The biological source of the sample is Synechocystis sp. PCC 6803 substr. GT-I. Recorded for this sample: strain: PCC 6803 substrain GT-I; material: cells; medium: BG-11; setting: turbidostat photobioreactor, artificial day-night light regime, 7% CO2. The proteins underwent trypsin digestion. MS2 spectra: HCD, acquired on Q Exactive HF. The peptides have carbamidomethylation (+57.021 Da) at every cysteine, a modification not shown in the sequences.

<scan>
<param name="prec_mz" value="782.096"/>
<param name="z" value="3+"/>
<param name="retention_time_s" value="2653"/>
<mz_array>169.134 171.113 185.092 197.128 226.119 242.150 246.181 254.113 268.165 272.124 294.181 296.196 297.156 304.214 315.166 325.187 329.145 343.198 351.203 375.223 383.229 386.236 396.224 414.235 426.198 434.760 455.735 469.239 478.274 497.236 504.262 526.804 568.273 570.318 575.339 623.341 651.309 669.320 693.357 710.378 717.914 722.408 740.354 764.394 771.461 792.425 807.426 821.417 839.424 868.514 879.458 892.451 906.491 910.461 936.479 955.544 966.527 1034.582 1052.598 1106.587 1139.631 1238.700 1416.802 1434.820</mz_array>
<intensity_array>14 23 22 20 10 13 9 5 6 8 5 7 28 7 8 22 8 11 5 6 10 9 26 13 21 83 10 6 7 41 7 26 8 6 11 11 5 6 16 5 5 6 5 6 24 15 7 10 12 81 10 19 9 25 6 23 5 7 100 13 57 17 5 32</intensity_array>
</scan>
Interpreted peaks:
246.18  y2
375.22  y3
575.34  y5
771.46  y7
386.24  y7 2+
868.51  y8
434.76  y8 2+
955.54  y9
478.27  y9 2+
1052.60  y10
526.80  y10 2+
1139.63  y11
570.32  y11 2+
1238.70  y12
1434.82  y14
717.91  y14 2+
171.11  b2
242.15  b3
343.20  b4
414.24  b5
710.38  b8
839.42  b9
910.46  b10
1106.59  b12
1034.58  y10-H2O
1416.80  y14-H2O
325.19  b4-H2O
396.22  b5-H2O
693.36  b8-NH3
821.42  b9-H2O
892.45  b10-H2O
169.13  int PV-CO
185.09  int SP
197.13  int PV
254.11  int SPS-H2O
268.17  int APV
272.12  int SPS
294.18  int PPV
296.20  int PVV
297.16  int PAQ
329.15  int AQE
383.23  int PVVS
426.20  int PAQE
497.24  int PAQEA
623.34  int PPVTVE
Best match: AVATAPAQEAPVVSPSPPVTVEVK - 99%
PTMs: none; Chemical formula: C105H174N26O34; Share of listed intensity explained: 87%; Bond coverage: 16 of 23; Protein: DNA ligase (lig, P73196); Location: 362-385